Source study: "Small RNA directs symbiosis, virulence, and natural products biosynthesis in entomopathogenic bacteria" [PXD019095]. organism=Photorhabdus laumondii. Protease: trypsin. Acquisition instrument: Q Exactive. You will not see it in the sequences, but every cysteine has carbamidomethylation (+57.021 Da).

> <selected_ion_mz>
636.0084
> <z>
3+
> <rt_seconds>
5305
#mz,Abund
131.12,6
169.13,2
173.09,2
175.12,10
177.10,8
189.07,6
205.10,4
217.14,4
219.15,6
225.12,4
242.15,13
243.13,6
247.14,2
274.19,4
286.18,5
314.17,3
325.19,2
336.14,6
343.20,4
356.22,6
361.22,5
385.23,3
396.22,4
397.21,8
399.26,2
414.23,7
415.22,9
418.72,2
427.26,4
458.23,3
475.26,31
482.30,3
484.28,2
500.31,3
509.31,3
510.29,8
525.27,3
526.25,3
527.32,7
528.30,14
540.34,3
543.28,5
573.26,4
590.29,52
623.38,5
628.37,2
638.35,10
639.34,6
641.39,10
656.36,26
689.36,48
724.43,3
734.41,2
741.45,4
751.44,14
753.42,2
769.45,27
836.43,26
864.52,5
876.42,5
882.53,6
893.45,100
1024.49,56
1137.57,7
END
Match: LQTAIELIMGFVDNSVR
Probability correct: 0.99
Modified residues: none
Formula: C84H140N22O26S
Calculated mass: 1905.0030 Da
Share of listed intensity explained: 88%
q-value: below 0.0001
Taxon: Photorhabdus laumondii
Precursor neutral mass: 1905.003 Da
Annotation: 173.09 [TA internal] | 175.12 [y_1] | 177.10 [GF-CO internal] | 189.07 [MG internal] | 205.10 [GF internal] | 219.15 [FV-CO internal] | 225.12 [b_2-NH3] | 242.15 [b_2] | 243.13 [IE internal] | 247.14 [FV internal] | 274.19 [y_2] | 286.18 [TAI internal] | 314.17 [AIE internal] | 325.19 [b_3-H2O] | 336.14 [MGF internal] | 343.20 [b_3] | 356.22 [IEL internal] | 361.22 [y_3] | 396.22 [b_4-H2O] | 397.21 [b_4-NH3] | 414.23 [b_4] | 415.22 [TAIE internal] | 418.72 [y_7^2] | 427.26 [AIEL internal] | 458.23 [y_4-NH3] | 475.26 [y_4] | 509.31 [b_5-H2O] | 510.29 [b_5-NH3] | 527.32 [b_5] | 573.26 [y_5-NH3] | 590.29 [y_5] | 628.37 [a_6] | 638.35 [b_6-H2O] | 656.36 [b_6] | 689.36 [y_6] | 741.45 [a_7] | 751.44 [b_7-H2O] | 769.45 [b_7] | 836.43 [y_7] | 864.52 [b_8-H2O] | 876.42 [y_8-NH3] | 882.53 [b_8] | 893.45 [y_8] | 1024.49 [y_9] | 1137.57 [y_10]